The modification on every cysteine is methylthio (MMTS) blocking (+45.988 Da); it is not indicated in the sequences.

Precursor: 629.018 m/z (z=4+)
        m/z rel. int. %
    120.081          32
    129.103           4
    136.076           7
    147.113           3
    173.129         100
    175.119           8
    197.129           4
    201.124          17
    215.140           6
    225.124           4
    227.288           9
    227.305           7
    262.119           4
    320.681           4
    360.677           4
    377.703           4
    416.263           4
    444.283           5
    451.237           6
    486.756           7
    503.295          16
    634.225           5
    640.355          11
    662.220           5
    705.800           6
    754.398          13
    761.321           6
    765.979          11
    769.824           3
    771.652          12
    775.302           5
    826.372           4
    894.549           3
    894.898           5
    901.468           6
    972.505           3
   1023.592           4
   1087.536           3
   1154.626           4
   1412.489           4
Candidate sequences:
  SLGGFCNHLQSSCDAFNHSLQR [99%]
Elemental formula: C103H157N33O33S4 | Bonds covered: 13 of 21
Peak labels: y1 at 175.119, y3 at 416.263, y4 at 503.295, y5 at 640.355, y5(2+) at 320.681, y6 at 754.398, y6(2+) at 377.703, y7 at 901.468, y7(2+) at 451.237, y8 at 972.505, y8(2+) at 486.756, y9 at 1087.536, y12(2+) at 705.800, y13(2+) at 769.824, y14(2+) at 826.372, y15(2+) at 894.898, y20(3+) at 771.652, b2 at 201.124, y13-NH3(2+) at 761.321, a2 at 173.129, int FN at 262.119, immonium F at 120.081

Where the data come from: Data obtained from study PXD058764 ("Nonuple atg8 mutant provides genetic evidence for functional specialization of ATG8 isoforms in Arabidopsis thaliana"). Organism of origin: Arabidopsis thaliana. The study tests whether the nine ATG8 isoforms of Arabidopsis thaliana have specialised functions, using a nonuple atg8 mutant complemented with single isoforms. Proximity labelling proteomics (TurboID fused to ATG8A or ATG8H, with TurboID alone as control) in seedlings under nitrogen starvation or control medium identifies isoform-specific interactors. Recorded for this sample: strain: Col-0; material: seedlings, 7-day-old; extract: streptavidin pull-down of biotinylated proteins, on-bead trypsin digest. Proteins were cut into peptides with trypsin. MS instrument: Orbitrap Exploris 480 | fragmentation: HCD.